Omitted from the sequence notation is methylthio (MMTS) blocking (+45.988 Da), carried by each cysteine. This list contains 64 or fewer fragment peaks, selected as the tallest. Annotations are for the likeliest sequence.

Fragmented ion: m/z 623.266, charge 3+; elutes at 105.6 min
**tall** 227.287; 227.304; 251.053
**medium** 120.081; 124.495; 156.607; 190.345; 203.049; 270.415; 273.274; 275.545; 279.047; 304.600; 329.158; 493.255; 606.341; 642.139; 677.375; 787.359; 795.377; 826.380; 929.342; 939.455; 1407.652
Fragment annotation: y(4) (493.255), y(5) (606.341), y(6) (677.375), y(7) (826.380), y(8) (939.455), y(13)^2+ (795.377), b(2) (279.047), b(7) (929.342), y(3)-NH3 (329.158), a(2) (251.053), immonium F (120.081)
Best hit: CEAWQHQICALFNGR
ID confidence: high, 90%
Lower-ranked matches: -
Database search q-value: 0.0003 | Observed mass: 1866.776 Da | Order not shown by the fragments: C1-E2, A3-Q7, F12-R15

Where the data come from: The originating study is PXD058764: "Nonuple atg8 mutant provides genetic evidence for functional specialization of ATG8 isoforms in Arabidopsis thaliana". Species: Arabidopsis thaliana. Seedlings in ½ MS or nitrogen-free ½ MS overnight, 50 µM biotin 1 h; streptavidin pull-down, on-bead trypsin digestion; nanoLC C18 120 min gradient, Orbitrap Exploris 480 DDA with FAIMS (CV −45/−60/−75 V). Sample details: strain: Col-0; material: seedlings, 7-day-old; extract: streptavidin pull-down of biotinylated proteins, on-bead trypsin digest. Enzyme: trypsin. The mass spectrometer used was Orbitrap Exploris 480, with HCD as the fragmentation method.